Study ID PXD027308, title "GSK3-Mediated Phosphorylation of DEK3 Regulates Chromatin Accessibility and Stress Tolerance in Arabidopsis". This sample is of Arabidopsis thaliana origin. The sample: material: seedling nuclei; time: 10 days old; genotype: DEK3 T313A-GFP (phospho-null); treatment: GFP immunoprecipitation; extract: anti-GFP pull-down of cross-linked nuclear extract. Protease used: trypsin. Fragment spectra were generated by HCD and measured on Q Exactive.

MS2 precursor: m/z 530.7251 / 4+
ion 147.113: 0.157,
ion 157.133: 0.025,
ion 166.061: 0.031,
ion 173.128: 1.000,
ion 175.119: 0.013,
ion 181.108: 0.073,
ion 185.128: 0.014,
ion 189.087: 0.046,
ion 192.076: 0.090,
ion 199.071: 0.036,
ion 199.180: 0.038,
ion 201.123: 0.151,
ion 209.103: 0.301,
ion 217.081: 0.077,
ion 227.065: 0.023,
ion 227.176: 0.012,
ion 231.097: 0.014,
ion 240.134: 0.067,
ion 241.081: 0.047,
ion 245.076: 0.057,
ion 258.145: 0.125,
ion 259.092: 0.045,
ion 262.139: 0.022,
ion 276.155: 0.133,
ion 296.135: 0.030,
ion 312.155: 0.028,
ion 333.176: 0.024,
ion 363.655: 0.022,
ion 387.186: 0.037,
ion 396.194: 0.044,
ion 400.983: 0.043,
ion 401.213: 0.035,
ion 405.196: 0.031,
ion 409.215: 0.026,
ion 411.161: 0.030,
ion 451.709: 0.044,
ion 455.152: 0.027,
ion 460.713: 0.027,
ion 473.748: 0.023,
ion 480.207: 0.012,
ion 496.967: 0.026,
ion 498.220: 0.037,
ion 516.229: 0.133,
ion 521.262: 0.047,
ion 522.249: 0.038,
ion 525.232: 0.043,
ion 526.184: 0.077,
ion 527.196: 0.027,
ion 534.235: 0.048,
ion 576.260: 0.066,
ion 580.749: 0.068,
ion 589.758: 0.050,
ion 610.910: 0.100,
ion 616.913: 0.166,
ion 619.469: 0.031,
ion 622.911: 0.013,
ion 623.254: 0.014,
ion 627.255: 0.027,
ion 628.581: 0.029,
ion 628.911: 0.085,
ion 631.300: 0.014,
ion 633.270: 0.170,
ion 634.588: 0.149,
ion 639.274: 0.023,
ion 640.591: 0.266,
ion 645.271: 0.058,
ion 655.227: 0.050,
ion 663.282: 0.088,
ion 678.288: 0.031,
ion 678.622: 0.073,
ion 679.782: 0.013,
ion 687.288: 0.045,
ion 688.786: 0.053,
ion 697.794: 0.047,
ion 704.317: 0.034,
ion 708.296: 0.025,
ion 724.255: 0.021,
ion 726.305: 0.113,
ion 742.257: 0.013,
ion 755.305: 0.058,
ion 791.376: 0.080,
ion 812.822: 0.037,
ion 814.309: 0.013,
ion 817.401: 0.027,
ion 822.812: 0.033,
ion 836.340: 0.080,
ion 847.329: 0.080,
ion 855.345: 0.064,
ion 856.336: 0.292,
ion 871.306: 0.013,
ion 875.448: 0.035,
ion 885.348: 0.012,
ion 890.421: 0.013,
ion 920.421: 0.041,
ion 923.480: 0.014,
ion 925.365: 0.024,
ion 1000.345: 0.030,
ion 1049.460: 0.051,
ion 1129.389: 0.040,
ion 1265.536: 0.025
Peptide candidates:
  SLAHSDDESEEEKEEEEK, 0.99
Modifications: none; Chemical formula: C84H130N22O42; Theoretical neutral mass: 2118.8713 Da; Matched intensity: 73%; Bond coverage: 17 of 17; Neutral mass: 2118.871 Da; Order taken from the database: none
Peak labels: 147.11 [y1+] | 276.16 [y2+] | 405.20 [y3+] | 534.24 [y4+] | 663.28 [y5+] | 791.38 [y6+] | 396.19 [y6++] | 920.42 [y7+] | 460.71 [y7++] | 1049.46 [y8+] | 525.23 [y8++] | 589.76 [y9++] | 1265.54 [y10+] | 633.27 [y10++] | 697.79 [y11++] | 755.31 [y12++] | 812.82 [y13++] | 856.34 [y14++] | 616.91 [y15+++] | 640.59 [y16+++] | 678.29 [y17+++] | 201.12 [b2+] | 409.22 [b4+] | 726.31 [b7+] | 363.66 [b7++] | 855.35 [b8+] | 258.15 [y2-H2O+] | 387.19 [y3-H2O+] | 516.23 [y4-H2O+] | 645.27 [y5-H2O+] | 451.71 [y7-H2O++] | 580.75 [y9-H2O++] | 688.79 [y11-H2O++] | 847.33 [y14-H2O++] | 708.30 [b7-H2O+] | 173.13 [a2+] | 157.13 [int LA-CO] | 181.11 [int AH-CO] | 185.13 [int LA] | 189.09 [int ES-CO] | 199.07 [int ES-H2O] | 209.10 [int AH] | 217.08 [int ES] | 227.07 [int DE-H2O] | 231.10 [int EE-CO] | 241.08 [int EE-H2O] | 245.08 [int DE] | 259.09 [int EE] | 296.14 [int AHS] | 411.16 [int AHSD] | 455.15 [int HSDD] | 678.62 [y17+++ M+1]